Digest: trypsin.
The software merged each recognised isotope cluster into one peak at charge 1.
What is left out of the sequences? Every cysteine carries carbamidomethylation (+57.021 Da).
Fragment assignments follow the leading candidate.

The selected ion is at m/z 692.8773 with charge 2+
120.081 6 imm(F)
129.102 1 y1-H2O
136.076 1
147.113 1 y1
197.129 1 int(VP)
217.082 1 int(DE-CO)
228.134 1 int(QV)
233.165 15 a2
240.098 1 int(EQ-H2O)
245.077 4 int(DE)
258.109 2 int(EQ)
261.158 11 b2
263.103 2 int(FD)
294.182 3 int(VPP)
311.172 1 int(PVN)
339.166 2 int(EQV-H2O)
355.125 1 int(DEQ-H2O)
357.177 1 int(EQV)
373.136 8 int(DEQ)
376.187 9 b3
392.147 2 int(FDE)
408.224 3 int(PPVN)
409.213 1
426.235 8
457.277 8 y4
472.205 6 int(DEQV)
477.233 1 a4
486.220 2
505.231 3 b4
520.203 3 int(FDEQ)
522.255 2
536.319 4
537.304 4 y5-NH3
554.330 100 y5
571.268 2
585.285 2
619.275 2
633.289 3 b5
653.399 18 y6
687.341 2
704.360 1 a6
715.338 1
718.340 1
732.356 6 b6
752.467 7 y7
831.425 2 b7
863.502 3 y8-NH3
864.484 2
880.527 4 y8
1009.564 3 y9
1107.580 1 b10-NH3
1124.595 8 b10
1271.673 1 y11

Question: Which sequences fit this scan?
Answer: LFDEQVVPPVNK (prob. 99%)

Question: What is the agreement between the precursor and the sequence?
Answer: That is an error of +0.2 ppm, since the calculated m/z is 692.8772.

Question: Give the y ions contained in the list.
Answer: y1, y4, y5, y6, y7, y8, y9 and y11.

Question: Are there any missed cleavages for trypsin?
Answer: Count: 0.